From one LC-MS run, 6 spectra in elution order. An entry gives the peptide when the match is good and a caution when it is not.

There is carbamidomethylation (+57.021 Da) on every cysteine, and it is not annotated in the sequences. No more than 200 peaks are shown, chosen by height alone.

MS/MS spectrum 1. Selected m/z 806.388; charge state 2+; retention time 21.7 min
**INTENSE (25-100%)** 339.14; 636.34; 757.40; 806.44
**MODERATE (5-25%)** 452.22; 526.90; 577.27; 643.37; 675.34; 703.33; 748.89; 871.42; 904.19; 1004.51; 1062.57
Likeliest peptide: SNHLNHVS(ph)PGQLTK (prob. 0.90)
Modified residues: phosphorylation on S8
Elemental formula: C65H107N22O24P
Explained intensity: 61%
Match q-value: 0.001
Protein match: Cyclin-Y-like protein 1 (CCNYL1, Q8N7R7)
Precursor neutral mass: 1610.761 Da
Assigned peaks:
| m/z | ion |
|---|---|
| 643.37 | y_6 |
| 339.14 | b_3 |
| 452.22 | b_4 |
| 703.33 | b_6 |
| 1062.57 | y_10-H3PO4 |
| 871.42 | b_8-H3PO4 |
| 577.27 | b_11-H3PO4(2+) |
| 757.40 | precursor-H3PO4(2+) |

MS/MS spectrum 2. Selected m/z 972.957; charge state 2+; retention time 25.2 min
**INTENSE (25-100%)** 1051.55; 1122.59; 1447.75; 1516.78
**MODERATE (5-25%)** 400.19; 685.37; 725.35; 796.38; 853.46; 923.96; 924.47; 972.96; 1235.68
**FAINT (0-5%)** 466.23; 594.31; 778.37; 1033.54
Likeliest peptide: SDKS(ph)PDLAPTPAPQSTPR (prob. 0.85) / something unlisted (prob. 0.15)
Modified residues: phosphorylation on S4
Elemental formula: C79H130N23O32P
Explained intensity: 96%
Protein match: Eukaryotic translation initiation factor 2A (EIF2A, Q9BY44)
Precursor neutral mass: 1943.899 Da
Assigned peaks:
| m/z | ion |
|---|---|
| 685.37 | y_6 |
| 853.46 | y_8 |
| 1051.55 | y_10 |
| 1122.59 | y_11 |
| 1235.68 | y_12 |
| 1447.75 | y_14 |
| 1033.54 | y_10-H2O |
| 1516.78 | y_15-H3PO4 |
| 725.35 | b_7-H3PO4 |
| 796.38 | b_8-H3PO4 |
| 923.96 | precursor-H3PO4(2+) |
| 972.96 | precursor(2+) |
| 924.47 | precursor-H3PO4(2+)+i |

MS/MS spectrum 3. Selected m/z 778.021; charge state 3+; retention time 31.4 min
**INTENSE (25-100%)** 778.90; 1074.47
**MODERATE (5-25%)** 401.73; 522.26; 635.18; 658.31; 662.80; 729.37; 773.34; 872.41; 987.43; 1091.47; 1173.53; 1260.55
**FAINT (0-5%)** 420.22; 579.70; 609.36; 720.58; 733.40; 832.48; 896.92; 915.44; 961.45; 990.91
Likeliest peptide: GGAKPPGVS(ph)PGSSVSDVDQEEPR (prob. 0.85) / GGAKPPGVSPGS(ph)SVSDVDQEEPR (prob. 0.05)
Positional isomers that this scan does not fully resolve.
Modified residues: phosphorylation on S9
Elemental formula: C93H151N28O40P
Explained intensity: 63%
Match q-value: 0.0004
Protein match: Phospholipid phosphatase-related protein type 3 (PLPPR3, Q6T4P5)
Precursor neutral mass: 2331.041 Da
Assigned peaks under the best match:
| m/z | ion |
|---|---|
| 658.31 | y_5 |
| 773.34 | y_6 |
| 872.41 | y_7 |
| 987.43 | y_8 |
| 1074.47 | y_9 |
| 1173.53 | y_10 |
| 1260.55 | y_11 |
| 733.40 | b_9-H3PO4 |

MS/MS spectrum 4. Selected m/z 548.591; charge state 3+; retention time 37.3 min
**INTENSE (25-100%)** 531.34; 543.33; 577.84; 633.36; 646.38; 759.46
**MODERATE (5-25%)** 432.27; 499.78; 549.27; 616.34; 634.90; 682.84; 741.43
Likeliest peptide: DM(ox)ES(ph)PTKLDVTLAK (prob. 0.90)
Modified residues: oxidation on M2 and phosphorylation on S4
Elemental formula: C66H115N16O28PS
Explained intensity: 56%
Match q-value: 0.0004
Protein match: Microtubule-associated protein 4 (MAP4, P27816)
Precursor neutral mass: 1642.751 Da
Assigned peaks:
| m/z | ion |
|---|---|
| 531.34 | y_5 |
| 646.38 | y_6 |
| 759.46 | y_7 |
| 543.33 | y_10(2+) |
| 577.84 | y_11-H3PO4(2+) |
| 682.84 | y_12-NH3(2+) |

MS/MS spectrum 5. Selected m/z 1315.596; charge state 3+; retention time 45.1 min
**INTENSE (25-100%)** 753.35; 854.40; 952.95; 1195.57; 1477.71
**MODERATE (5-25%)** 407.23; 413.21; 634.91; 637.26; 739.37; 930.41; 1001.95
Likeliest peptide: QVPVMQGTGMQGASIQGGSQPGGFS(ph)PGQNQVTPQDHEK (prob. 0.60) / something unlisted (prob. 0.40)
Precursor neutral mass: 3943.766 Da
Assigned peaks:
| m/z | ion |
|---|---|
| 413.21 | y_3 |
| 753.35 | y_6 |
| 854.40 | y_7 |
| 1195.57 | y_10 |
| 1477.71 | y_13 |
| 739.37 | y_13(2+) |
| 1001.95 | y_18(2+) |
| 952.95 | y_18-H3PO4(2+) |
| 407.23 | b_4-NH3 |

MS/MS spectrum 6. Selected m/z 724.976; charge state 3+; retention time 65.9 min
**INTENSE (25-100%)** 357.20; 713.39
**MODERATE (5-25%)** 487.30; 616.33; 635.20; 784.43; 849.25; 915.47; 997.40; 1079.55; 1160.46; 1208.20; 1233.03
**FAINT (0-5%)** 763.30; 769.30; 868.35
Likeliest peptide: AYS(ph)FCGTVEYMAPEVVNR (prob. 0.65) / AYSFCGT(ph)VEYMAPEVVNR (prob. 0.20) / something unlisted (prob. 0.15)
Positional isomers that this scan does not fully resolve.
Precursor neutral mass: 2171.906 Da
Assigned peaks under the best match:
| m/z | ion |
|---|---|
| 487.30 | y_4 |
| 616.33 | y_5 |
| 713.39 | y_6 |
| 357.20 | y_6(2+) |
| 784.43 | y_7 |
| 915.47 | y_8 |
| 769.30 | b_7-H3PO4 |
| 849.25 | b_7-H2O |
| 868.35 | b_8-H3PO4 |
| 997.40 | b_9-H3PO4 |
| 1160.46 | b_10-H3PO4 |

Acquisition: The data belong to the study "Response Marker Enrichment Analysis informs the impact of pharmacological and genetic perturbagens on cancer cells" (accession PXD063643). Organism of origin: Homo sapiens. This study builds and validates an enrichment method, Response Marker Enrichment Analysis, for inferring the effects of drugs on cancer cells from proteomics data. In this phosphoproteomics set, three acute myeloid leukaemia cell lines (P31/FUJ, MV4-11, HL-60) were treated with cytarabine for 2, 6 or 24 hours or left as controls, in triplicate, to build compound activity marker signatures. Experimental condition: strain: MV4-11; material: acute myeloid leukaemia cell line cells; health: acute myeloid leukaemia; treatment: cytarabine; dose: 2 µM; time: 6 h; extract: phosphopeptide enrichment (TiO2). Protein digestion was performed with trypsin. The data come from Q Exactive.